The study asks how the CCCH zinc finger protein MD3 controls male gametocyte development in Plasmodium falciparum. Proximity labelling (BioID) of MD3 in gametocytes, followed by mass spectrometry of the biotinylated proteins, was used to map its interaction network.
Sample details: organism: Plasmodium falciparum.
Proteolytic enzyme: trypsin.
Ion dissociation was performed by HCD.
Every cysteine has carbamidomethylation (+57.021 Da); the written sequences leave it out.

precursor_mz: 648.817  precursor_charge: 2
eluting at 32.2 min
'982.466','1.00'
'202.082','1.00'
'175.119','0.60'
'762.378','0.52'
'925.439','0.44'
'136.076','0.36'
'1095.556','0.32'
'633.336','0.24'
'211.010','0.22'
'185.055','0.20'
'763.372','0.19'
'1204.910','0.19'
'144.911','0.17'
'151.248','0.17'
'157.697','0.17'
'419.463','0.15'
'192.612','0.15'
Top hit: SNLGYEVMLDR (confidence 0.99)
Mods: none
Chemical formula: C55H89N15O19S
Bonds covered: 7 of 10
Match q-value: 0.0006
Measured neutral mass: 1295.619 Da
Fragment assignments: 136.076 -> imm(Y), 175.119 -> y1, 185.055 -> b2-NH3, 202.082 -> b2, 633.336 -> y5, 762.378 -> y6, 763.372 -> b7, 925.439 -> y7, 982.466 -> y8, 1095.556 -> y9